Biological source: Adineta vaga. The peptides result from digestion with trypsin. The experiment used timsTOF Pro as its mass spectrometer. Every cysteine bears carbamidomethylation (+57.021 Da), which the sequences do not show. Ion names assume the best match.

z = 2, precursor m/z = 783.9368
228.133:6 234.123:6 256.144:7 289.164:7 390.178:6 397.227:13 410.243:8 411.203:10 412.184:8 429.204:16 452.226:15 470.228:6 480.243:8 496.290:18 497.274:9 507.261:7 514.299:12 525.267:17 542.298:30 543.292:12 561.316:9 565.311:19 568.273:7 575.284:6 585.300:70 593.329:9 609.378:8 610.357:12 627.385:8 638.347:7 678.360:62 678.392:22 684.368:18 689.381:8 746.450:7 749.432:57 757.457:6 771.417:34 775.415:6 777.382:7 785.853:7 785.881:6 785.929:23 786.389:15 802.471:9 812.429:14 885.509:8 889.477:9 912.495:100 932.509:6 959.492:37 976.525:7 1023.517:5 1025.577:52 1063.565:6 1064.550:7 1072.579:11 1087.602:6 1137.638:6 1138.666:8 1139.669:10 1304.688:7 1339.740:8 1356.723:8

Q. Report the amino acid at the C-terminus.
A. The residue is arginine (R).

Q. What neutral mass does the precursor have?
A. By the relation M = (m/z − 1.00728) × 2, M is 1565.859 Da.

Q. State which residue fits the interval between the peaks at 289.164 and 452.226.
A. The peaks are 163.062 apart, matching tyrosine (Y) with residue mass 163.063.

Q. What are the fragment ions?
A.
228.13	b2
289.16	y2
411.20	b4-H2O
412.18	b4-NH3
429.20	b4
452.23	y3
514.30	a5
525.27	b5-NH3
542.30	b5
561.32	y9-NH3 2+
565.31	y4
638.35	b6-NH3
678.39	y5
749.43	y6
775.42	parent-NH3 2+
889.48	b8
912.50	y7
1025.58	y8
1138.67	y9
1139.67	y9 M+1
1339.74	y11

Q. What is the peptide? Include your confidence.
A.
1) LNSNLIYALLYNR: 99%
Probable co-eluting peptide: VLPWLFQVPPTDR/2 at m/z 784.43, with b4 496.29, y5 585.30, b5 609.38, y6 684.37, y7 812.43, y8 959.49, y9 1072.58